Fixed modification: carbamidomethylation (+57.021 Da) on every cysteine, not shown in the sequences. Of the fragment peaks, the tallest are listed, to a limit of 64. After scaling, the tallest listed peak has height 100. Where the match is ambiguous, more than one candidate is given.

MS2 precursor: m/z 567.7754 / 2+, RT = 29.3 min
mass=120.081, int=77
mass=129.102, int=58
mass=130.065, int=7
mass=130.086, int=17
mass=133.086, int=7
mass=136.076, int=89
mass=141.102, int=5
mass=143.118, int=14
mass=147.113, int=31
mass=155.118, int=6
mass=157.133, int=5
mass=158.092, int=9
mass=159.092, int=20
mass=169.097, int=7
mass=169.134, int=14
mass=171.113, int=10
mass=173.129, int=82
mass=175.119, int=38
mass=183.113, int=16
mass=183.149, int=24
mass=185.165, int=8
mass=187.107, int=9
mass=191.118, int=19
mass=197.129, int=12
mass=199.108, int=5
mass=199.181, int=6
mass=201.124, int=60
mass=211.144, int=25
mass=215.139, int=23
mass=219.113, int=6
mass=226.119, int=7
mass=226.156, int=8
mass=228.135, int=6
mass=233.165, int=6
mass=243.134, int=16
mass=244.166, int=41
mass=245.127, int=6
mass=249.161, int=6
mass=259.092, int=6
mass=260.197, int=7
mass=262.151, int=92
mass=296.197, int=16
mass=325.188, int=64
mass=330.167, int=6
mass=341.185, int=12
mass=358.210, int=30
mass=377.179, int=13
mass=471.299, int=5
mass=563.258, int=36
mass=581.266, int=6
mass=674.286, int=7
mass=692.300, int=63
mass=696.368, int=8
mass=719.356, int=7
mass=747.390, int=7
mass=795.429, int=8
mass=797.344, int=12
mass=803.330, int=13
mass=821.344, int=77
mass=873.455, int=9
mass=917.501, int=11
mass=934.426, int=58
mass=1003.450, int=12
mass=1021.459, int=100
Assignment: ISLEEWDSR
How sure: 0.99
Modifications: none
Formula: C49H75N13O18
Calculated monoisotopic mass: 1133.5353 Da
Explained intensity: 52%
Bond coverage: 8 of 8
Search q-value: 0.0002
Precursor neutral mass: 1133.536 Da
Residues the ladder does not order: none
Interpreted peaks: 158.092 [y1-NH3], 159.092 [imm. W], 173.129 [a2], 175.119 [y1], 183.113 [b2-H2O], 201.124 [b2], 215.139 [LE-CO internal], 243.134 [LE internal], 245.127 [y2-NH3], 259.092 [EE internal], 262.151 [y2], 296.197 [b3-H2O], 330.167 [SLE internal], 377.179 [y3], 563.258 [y4], 674.286 [y5-H2O], 692.300 [y5], 803.330 [y6-H2O], 821.344 [y6], 934.426 [y7], 1003.450 [y8-H2O], 1021.459 [y8]

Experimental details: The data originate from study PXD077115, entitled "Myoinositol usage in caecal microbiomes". The sample was obtained from Gallus gallus. The study asks how gut bacteria of laying hens use myo-inositol, using anaerobic enrichment cultures from ileal and caecal digesta of three hens grown in minimal medium without myo-inositol, with unlabelled myo-inositol or with 13C-labelled myo-inositol. Cultures were sampled over a 36 h time course for metaproteomics with protein stable-isotope probing and 13C-NMR metabolomics. Sample details: material: enrichment culture cell pellet from caecal digesta; treatment: 13C-labelled myo-inositol, 1 mM; dose: 1 mM; time: 8 hour incubation; medium: anaerobic minimal medium, 39 °C. The peptides come from proteins digested with trypsin. The instrument in this experiment was Q Exactive HF; ions were fragmented by HCD.